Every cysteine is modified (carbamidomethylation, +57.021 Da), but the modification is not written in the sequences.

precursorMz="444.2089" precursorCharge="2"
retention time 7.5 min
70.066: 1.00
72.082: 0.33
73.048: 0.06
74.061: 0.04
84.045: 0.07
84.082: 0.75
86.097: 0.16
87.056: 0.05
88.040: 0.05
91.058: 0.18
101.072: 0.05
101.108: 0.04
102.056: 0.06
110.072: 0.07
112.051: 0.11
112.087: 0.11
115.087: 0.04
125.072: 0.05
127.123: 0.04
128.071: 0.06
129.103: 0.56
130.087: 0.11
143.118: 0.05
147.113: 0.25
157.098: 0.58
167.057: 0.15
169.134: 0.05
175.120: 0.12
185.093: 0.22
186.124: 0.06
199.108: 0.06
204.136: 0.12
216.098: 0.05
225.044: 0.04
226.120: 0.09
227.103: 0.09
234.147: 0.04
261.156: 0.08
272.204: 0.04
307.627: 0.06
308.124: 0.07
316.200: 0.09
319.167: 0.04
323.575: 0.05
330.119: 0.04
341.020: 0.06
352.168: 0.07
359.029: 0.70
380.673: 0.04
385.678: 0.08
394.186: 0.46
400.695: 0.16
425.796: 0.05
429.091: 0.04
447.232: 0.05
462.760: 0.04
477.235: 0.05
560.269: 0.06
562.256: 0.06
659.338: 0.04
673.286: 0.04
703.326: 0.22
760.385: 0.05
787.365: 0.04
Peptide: SPPESENK
ID confidence: good, 95%
Modifications: none
Molecular formula: C36H58N10O16
Theoretical neutral mass: 886.4032 Da
Share of listed intensity explained: 49%
Cleavages seen: 5 of 7
Protein: Squalene monooxygenase (SQLE, Q14534)
Residues: 83-90
Species: Homo sapiens
Assigned peaks: y1 = 147.11 | y2 = 261.16 | y4 = 477.24 | y6 = 703.33 | y6 2+ = 352.17 | y7 2+ = 400.70 | b2 = 185.09 | y1-H2O = 129.10 | y1-NH3 = 130.09 | a2 = 157.10 | imm. P = 70.07 | imm. E-H2O = 84.05 | imm. K-NH3 = 84.08 | imm. N = 87.06 | imm. K = 101.11 | imm. E = 102.06

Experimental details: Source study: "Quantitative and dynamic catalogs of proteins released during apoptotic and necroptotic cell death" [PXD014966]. Sample from Homo sapiens. Sample details: treatment: vehicle (DMSO); time: 7 h; method: label-free. Cleavage enzyme: trypsin. Fragmented using HCD.